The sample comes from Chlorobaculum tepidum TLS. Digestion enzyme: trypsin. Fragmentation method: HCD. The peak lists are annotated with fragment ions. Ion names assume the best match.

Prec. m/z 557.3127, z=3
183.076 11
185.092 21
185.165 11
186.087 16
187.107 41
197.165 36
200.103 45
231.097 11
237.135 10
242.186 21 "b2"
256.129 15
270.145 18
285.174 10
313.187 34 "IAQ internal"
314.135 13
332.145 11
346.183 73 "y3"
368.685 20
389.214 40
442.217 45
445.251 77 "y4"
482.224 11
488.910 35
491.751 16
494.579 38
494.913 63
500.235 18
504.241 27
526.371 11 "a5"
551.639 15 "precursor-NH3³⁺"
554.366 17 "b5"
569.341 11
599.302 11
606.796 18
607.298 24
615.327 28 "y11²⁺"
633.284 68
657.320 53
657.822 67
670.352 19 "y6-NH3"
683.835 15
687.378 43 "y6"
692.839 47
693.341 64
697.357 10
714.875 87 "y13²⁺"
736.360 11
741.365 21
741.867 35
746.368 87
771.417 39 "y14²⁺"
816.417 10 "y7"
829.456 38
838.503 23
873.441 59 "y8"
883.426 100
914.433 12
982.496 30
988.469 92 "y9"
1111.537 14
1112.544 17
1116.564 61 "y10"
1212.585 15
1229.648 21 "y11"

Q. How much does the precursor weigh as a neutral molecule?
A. 1668.916 Da, obtained as 3 × (m/z − 1.00728).

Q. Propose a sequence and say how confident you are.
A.
1. KIAQIKDGEELVGNR (secure)
Likely also present: VSPATTEVHIEDVDR [z=3] - b2 187.107, y3 389.214, y4 504.241, y5 633.284, y6 746.368, y7 883.426, y8 982.496, y9 1111.537, y10 1212.585